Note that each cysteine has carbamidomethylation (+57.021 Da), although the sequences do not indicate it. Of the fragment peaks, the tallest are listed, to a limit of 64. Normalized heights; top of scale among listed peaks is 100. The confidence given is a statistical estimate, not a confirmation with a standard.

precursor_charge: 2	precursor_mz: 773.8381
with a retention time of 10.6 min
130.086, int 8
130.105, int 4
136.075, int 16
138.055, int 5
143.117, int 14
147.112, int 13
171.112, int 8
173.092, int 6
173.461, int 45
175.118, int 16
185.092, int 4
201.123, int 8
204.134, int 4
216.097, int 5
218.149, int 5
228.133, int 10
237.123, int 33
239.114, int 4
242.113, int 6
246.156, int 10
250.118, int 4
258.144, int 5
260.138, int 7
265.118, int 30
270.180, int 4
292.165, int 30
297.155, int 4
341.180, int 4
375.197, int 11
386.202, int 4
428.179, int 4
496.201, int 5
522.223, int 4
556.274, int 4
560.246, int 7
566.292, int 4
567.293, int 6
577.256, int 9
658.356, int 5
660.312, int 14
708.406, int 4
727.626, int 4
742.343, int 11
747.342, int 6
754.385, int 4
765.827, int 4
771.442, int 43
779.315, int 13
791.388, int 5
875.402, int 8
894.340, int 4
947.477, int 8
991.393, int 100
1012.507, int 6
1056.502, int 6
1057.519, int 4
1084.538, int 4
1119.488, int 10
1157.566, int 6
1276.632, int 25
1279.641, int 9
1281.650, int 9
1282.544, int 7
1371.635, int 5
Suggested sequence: TYYKPDSDSDEAR [99%]
Mods: none
Elemental formula: C65H95N17O27
Monoisotopic mass: 1545.6583 Da
Precursor mass error: +2.1 ppm
Explained intensity: 45%
Bond coverage: 9 of 12
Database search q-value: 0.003
Measured neutral mass: 1545.662 Da
Specificity: one end was not made by the enzyme
Residues the ladder does not order: T1-Y2, S7-D8, S9-D10
Marked peaks: 175.118 = y1+, 246.156 = y2+, 375.197 = y3+, 577.256 = y5+, 779.315 = y7+, 894.340 = y8+, 991.393 = y9+, 496.201 = y9++, 1119.488 = y10+, 560.246 = y10++, 1282.544 = y11+, 265.118 = b2+, 428.179 = b3+, 556.274 = b4+, 237.123 = a2+, 292.165 = internal YK, 341.180 = internal KPD, 136.075 = immonium Y

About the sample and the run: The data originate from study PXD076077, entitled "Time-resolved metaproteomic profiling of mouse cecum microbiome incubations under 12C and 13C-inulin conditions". Proteolysis was carried out with trypsin. Note that the data were acquired on Orbitrap Fusion with HCD fragmentation.